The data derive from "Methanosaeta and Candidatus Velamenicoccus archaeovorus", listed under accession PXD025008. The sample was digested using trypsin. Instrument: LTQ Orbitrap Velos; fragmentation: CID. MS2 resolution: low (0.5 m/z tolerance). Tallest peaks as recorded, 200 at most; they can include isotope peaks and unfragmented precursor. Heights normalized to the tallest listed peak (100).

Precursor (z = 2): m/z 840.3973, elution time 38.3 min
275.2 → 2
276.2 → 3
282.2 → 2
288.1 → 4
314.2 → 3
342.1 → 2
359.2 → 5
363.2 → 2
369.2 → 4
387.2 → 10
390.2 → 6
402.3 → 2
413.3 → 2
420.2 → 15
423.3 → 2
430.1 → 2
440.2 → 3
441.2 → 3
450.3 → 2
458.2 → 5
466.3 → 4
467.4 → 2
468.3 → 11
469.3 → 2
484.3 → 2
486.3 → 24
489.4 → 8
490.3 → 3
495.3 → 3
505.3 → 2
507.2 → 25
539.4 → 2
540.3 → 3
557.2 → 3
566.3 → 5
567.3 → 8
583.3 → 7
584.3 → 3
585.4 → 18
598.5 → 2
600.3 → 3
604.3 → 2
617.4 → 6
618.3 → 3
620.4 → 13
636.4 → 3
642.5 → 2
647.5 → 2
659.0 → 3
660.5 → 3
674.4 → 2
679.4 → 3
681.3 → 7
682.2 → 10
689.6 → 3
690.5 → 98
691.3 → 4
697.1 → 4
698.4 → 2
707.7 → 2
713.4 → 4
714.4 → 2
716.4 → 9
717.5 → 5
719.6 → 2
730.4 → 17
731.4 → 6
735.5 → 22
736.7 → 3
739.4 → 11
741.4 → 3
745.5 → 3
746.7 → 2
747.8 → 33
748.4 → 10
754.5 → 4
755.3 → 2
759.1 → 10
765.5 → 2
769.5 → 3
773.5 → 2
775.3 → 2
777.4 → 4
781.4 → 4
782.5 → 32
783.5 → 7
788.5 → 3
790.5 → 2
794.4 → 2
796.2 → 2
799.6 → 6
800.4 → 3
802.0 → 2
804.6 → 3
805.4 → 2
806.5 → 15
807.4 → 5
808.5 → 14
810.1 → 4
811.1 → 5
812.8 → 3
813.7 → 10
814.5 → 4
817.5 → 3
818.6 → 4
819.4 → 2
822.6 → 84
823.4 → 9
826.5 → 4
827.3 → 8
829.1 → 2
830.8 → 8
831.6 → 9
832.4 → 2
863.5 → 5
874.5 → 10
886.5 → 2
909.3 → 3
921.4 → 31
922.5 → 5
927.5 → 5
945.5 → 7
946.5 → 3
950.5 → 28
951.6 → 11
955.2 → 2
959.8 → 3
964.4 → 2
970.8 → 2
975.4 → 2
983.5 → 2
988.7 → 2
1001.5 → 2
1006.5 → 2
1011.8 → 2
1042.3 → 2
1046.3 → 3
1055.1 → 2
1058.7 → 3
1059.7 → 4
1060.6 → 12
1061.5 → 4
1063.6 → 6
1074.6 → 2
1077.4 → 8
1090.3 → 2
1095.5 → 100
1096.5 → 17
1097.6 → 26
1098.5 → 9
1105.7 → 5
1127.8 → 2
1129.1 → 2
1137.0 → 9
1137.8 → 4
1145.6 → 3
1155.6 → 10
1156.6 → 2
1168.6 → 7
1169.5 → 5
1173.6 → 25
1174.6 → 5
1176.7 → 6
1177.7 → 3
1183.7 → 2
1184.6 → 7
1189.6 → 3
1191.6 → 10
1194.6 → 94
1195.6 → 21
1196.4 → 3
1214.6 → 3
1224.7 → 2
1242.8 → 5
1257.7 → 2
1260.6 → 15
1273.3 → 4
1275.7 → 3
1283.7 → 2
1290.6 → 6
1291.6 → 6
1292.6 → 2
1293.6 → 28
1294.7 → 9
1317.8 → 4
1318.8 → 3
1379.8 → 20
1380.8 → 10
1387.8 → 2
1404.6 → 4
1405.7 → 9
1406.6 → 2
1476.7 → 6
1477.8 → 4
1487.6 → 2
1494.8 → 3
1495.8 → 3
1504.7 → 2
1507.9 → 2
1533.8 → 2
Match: TADVVVC(+71.04)DADLSGSTR, firm, 99%
Elemental formula: C67H114N20O28S; Matched intensity: 40%; Observed mass: 1678.780 Da; Residues whose order the peaks leave open: T1-D3, T15-R16
Peak assignments: 1095.5 (y10) | 1194.6 (y11) | 921.4 (y9) | 1293.6 (y12) | 507.2 (y5) | 1173.6 (b11) | 486.3 (b5) | 735.5 (y7) | 1195.6 (y11 13C) | 585.4 (b6) | 1096.5 (y10 13C) | 1260.6 (b12) | 806.5 (y8) | 420.2 (y4) | 620.4 (y6) | 1060.6 (b10) | 468.3 (b5-H2O) | 387.2 (b4) | 874.5 (b8) | 1155.6 (b11-H2O) | 831.6 (p-H2O^2+) | 1294.7 (y12 13C) | 567.3 (b6-H2O) | 1077.4 (y10-H2O) | 945.5 (b9) | 1174.6 (b11 13C) | 359.2 (a4) | 922.5 (y9 13C) | 458.2 (a5) | 807.4 (y8 13C) | 927.5 (b9-H2O) | 1404.6 (b14) | 288.1 (b3) | 369.2 (b4-H2O) | 1061.5 (b10 13C) | 741.4 (b7-H2O) | 1275.7 (y12-H2O) | 946.5 (b9 13C) | 276.2 (y2) | 1156.6 (b11-H2O 13C) | 363.2 (y3) | 469.3 (b5-H2O 13C)